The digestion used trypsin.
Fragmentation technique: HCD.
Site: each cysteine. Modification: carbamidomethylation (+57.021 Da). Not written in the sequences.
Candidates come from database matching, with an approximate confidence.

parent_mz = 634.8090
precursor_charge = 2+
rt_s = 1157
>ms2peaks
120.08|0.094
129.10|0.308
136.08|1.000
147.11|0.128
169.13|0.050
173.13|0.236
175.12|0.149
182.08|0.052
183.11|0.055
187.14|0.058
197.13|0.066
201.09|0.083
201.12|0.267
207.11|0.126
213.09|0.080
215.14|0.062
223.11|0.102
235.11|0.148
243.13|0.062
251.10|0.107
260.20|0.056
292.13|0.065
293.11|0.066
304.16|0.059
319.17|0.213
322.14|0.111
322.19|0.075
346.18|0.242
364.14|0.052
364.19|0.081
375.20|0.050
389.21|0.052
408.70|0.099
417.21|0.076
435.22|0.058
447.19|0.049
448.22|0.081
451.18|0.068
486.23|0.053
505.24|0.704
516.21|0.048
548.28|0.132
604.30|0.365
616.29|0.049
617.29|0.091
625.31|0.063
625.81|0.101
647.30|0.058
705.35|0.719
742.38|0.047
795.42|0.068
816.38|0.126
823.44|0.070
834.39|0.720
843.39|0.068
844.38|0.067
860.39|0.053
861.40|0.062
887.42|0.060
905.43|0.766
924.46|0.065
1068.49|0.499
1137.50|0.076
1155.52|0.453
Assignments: 175.12 is y1 +R, 319.17 is y3 +SG, 448.22 is y4 +E, 505.24 is y5 +G, 604.30 is y6 +V, 705.35 is y7 +T, 834.39 is y8 +E, 905.43 is y9 +A, 1068.49 is y10 +Y, 1155.52 is y11 +S, 201.12 is b2 +IS, 435.22 is b4 +YA, 816.38 is y8-H2O, 408.70 is y8-H2O²⁺, 887.42 is y9-H2O, 183.11 is b2-H2O, 346.18 is b3-H2O, 417.21 is b4-H2O, 647.30 is b6-H2O, 173.13 is a2, 625.81 is precursor-H2O²⁺, 201.09 is AE internal, 207.11 is YA-CO internal, 223.11 is SY-CO internal, 235.11 is YA internal, 251.10 is SY internal, 322.14 is SYA internal, 451.18 is SYAE internal, 136.08 is imm. Y
ID: ISYAETVGESGR (0.99)
Mods: none
Formula: C53H85N15O21
Monoisotopic mass: 1267.6044 Da
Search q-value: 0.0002
Precursor neutral mass: 1267.603 Da
Residues the ladder does not order: S10-G11